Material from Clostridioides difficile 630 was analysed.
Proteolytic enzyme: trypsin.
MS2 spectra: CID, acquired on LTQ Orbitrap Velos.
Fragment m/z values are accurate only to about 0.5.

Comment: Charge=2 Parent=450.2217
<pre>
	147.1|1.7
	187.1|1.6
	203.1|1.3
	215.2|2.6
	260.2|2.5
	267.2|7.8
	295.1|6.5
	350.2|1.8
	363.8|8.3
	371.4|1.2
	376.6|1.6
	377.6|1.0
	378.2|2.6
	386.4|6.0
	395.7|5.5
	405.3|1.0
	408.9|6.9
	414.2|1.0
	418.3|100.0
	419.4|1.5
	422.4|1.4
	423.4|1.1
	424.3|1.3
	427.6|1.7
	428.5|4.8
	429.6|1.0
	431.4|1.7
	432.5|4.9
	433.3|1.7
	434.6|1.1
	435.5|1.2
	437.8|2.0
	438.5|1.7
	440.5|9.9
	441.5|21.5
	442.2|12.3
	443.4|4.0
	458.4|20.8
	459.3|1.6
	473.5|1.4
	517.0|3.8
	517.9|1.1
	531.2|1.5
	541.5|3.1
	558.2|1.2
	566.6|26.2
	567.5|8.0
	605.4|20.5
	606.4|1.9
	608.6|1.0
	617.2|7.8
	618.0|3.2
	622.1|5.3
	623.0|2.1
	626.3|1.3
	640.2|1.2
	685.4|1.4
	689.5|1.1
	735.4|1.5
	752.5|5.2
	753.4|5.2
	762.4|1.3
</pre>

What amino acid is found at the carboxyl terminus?
K, lysine.

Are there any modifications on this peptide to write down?
Yes - oxidation on M1 and oxidation on M3.

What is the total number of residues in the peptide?
A total of 7 residues.

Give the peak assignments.
441.5: parent-18(2+); 458.4: y4; 605.4: y5; 442.2: b3; 267.2: a2; 295.1: b2; 752.5: y6; 753.4: b6; 443.4: b3+i; 260.2: y2; 606.4: y5+i; 459.3: y4+i

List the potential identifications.
M[+15.9949]FM[+15.9949]PTLK, 99%

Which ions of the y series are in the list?
y2, y4, y5 and y6.

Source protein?
Proline--tRNA ligase 1 (proS1, Q18CD2), residues 6 to 12.

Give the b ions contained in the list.
b2, b3 and b6.